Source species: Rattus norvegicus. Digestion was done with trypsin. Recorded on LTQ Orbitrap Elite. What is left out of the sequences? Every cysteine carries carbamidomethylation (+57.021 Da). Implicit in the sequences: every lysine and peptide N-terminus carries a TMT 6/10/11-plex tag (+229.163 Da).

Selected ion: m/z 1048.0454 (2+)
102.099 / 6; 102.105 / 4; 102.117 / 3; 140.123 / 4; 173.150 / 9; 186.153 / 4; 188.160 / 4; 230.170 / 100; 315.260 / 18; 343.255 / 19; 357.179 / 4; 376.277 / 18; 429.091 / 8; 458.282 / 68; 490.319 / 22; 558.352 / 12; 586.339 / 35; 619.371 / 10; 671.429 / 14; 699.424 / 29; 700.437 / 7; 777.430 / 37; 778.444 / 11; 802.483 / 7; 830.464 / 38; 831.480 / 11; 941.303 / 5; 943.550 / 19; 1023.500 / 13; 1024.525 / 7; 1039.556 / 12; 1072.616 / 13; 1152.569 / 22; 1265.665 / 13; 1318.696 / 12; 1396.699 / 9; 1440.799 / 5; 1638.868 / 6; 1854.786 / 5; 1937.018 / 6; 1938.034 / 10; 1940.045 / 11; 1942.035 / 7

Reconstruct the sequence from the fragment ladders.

Neutral mass 2094.076 Da (precursor m/z 1048.0454, 2+).

y ladder from the C-terminus, baseline water + proton = 19.018:
y1 376.277: +357.259 = K(+229.16)
y2 490.319: +114.042 = N
y(n) 777.430: +287.111 = tentatively T + W, order unknown
y(n) 1023.500: +246.070 = tentatively D + M, order unknown
From the final y ion to the full peptide (MH+): 1071.58 = a gap (residues unknown)

b ladder (N-terminus first), start = proton (1.007):
b1 343.255: +342.248 = L/I with the terminal +229.16
b2 458.282: +115.027 = D
b3 586.339: +128.057 = Q
b4 699.424: +113.085 = L/I
b5 830.464: +131.040 = M
b6 943.550: +113.086 = L/I

Joining the ladders at b 943.550 and y 1023.500: 129.04 = E

Result: LDQLMLE[246.070][287.111]NK, incomplete where a mass is shown. L = Leu or Ile.

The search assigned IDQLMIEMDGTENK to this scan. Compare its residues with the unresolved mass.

246.070: MD, 246.067 by calculation
287.111: GTE, 287.112 by calculation
The peptide's calculated mass is 2094.074 Da.

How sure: confident
Labelled peaks: y1 = 376.28, y2 = 490.32, y5 = 777.43, y7 = 1023.50, b1 = 343.26, b2 = 458.28, b3 = 586.34, b4 = 699.42, b5 = 830.46, b6 = 943.55, a1 = 315.26, a3 = 558.35, a4 = 671.43, internal DQL = 357.18, cleaved tag = 230.17